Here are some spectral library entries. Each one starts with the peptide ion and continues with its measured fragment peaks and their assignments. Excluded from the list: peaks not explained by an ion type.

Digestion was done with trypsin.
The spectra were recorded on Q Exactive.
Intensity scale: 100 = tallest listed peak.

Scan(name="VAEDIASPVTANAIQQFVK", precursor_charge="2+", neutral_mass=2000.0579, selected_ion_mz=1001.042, peakList=[(130.09,9,"y1-NH3"),(143.12,10,"a2"),(147.11,16,"y1"),(171.11,32,"b2"),(185.13,5,"internal IA"),(197.13,13,"internal PV"),(201.09,4,"internal AE"),(201.12,17,"internal VT"),(229.12,4,"internal DI"),(245.08,4,"internal ED"),(300.16,15,"b3"),(316.11,30,"internal AED"),(415.18,37,"b4"),(649.37,25,"y5"),(1018.56,10,"y9"),(1119.62,17,"y10"),(1315.73,100,"y12"),(1402.77,43,"y13"),(1473.81,30,"y14")])
Certainty: 99%

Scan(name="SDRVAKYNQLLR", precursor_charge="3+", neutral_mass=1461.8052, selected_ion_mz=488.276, peakList=[(136.08,100,"immonium Y"),(143.12,10,"internal VA-CO"),(158.09,12,"y1-NH3"),(171.11,6,"internal VA"),(175.12,96,"y1"),(288.20,18,"y2"),(401.29,13,"y3"),(529.27,7,"b5"),(529.35,16,"y4"),(643.39,17,"y5"),(657.37,13,"b6")])
Certainty: 99%